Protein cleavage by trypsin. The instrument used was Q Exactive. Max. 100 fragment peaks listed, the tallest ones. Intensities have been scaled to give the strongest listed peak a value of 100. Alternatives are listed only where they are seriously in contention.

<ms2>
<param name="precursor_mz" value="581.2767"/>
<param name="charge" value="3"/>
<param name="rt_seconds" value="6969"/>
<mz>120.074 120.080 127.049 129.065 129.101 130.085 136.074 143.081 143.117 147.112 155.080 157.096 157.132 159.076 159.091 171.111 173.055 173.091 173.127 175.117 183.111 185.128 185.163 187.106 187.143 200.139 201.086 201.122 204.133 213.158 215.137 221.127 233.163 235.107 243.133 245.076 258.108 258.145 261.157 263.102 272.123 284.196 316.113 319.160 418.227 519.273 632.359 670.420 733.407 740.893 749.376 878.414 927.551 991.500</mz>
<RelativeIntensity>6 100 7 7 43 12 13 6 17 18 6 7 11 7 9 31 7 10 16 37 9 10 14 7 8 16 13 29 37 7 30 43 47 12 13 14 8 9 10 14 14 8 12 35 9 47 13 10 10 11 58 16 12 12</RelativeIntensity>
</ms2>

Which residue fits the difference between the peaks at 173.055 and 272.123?
The gap amounts to 99.068; the matching residue is valine (V) at residue mass 99.068.

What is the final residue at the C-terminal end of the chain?
Lysine, i.e. K.

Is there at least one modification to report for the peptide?
None to report.

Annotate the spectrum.
y1 +K (147.112) | y2 +G (204.133) | y3 +D (319.160) | y4 +V (418.227) | y5 +T (519.273) | y6 +L (632.359) | y7 +T (733.407) | b2 +GD (173.055) | b3 +V (272.123) | y1-H2O (129.101) | y1-NH3 (130.085) | y2-NH3 (187.106) | int. DEA (316.113) | imm. F (120.080)

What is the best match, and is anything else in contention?
GDVTFDEASSTLTVDGK - 99%